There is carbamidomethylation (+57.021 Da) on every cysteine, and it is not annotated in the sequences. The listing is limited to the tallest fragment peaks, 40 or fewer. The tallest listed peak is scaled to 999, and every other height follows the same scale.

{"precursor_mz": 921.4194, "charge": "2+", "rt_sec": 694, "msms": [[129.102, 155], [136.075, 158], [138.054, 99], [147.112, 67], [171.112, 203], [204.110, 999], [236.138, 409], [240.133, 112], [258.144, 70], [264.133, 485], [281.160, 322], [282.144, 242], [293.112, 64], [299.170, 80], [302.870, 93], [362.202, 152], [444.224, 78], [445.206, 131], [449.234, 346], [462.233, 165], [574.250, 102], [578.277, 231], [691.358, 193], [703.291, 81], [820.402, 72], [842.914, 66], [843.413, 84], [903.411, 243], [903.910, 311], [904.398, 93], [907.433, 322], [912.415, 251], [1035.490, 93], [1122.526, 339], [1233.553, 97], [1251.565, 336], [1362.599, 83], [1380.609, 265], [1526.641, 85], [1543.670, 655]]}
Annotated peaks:
| m/z | ion |
|---|---|
| 129.102 | y1-H2O+ |
| 136.075 | imm. Y |
| 147.112 | y1+ |
| 258.144 | y2-NH3+ |
| 281.160 | b2-H2O+ |
| 282.144 | b2-NH3+ |
| 293.112 | int. YE |
| 299.170 | b2+ |
| 362.202 | y3+ |
| 444.224 | b3-H2O+ |
| 445.206 | b3-NH3+ |
| 449.234 | y4+ |
| 462.233 | b3+ |
| 574.250 | b4-NH3+ |
| 578.277 | y5+ |
| 691.358 | y6+ |
| 703.291 | b5-NH3+ |
| 820.402 | y7+ |
| 907.433 | y8+ |
| 912.415 | p-H2O++ |
| 1035.490 | y9+ |
| 1122.526 | y10+ |
| 1233.553 | y11-H2O+ |
| 1251.565 | y11+ |
| 1362.599 | y12-H2O+ |
| 1380.609 | y12+ |
| 1526.641 | y13-NH3+ |
| 1543.670 | y13+ |
Best match: QK[+42.0106]YEESQSELESSQK
ID confidence: 85%
Other possibilities: [+42.0106]-QKYEESQSELESSQK (prob. 5%)
The doubt is over which residue is modified.
Modifications: acetylation on K2 | Elemental formula: C76H120N20O33 | Monoisotopic mass: 1840.8327 Da | Mass error: -4.6 ppm | Matched intensity: 62%

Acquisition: Sample source (organism): Mus musculus. Experimental condition: genotype: wild type; treatment: anti-DBT antibody pull-down. The digest was prepared with trypsin. The mass spectrometer used was Q Exactive, with HCD as the fragmentation method.